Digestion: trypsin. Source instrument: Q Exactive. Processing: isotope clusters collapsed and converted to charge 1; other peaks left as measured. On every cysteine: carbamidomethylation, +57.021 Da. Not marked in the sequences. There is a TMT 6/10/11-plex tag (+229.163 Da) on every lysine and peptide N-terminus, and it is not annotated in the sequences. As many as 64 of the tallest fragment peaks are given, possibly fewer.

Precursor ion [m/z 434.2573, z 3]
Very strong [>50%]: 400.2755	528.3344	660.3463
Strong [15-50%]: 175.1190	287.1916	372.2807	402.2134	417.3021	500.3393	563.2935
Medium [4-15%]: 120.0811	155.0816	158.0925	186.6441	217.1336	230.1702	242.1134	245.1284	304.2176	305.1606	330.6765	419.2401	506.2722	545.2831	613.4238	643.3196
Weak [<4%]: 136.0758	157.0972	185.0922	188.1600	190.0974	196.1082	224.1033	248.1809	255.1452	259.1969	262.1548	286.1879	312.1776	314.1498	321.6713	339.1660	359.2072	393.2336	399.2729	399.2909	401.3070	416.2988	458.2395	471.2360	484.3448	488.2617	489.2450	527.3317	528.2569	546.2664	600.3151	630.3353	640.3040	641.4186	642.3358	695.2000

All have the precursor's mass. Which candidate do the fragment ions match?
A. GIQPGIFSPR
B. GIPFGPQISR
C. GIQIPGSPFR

Option: C; peptide: GIQIPGSPFR.

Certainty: 0.99
Peak annotations:
- 120.0811: immonium F
- 155.0816: internal PG
- 157.0972: internal SP-CO
- 158.0925: y1-NH3
- 175.1190: y1
- 185.0922: internal SP
- 224.1033: internal PGS-H2O
- 230.1702: whole tag
- 242.1134: internal PGS
- 245.1284: y4-NH3^2
- 259.1969: a1
- 287.1916: b1
- 305.1606: y2-NH3
- 321.6713: y6-H2O^2
- 330.6765: y6^2
- 339.1660: internal PGSP
- 372.2807: a2
- 400.2755: b2
- 402.2134: y3-NH3
- 419.2401: y3
- 488.2617: y4-H2O
- 489.2450: y4-NH3
- 500.3393: a3
- 506.2722: y4
- 528.3344: b3
- 545.2831: y5-H2O
- 546.2664: y5-NH3
- 563.2935: y5
- 613.4238: a4
- 641.4186: b4
- 642.3358: y6-H2O
- 643.3196: y6-NH3
- 660.3463: y6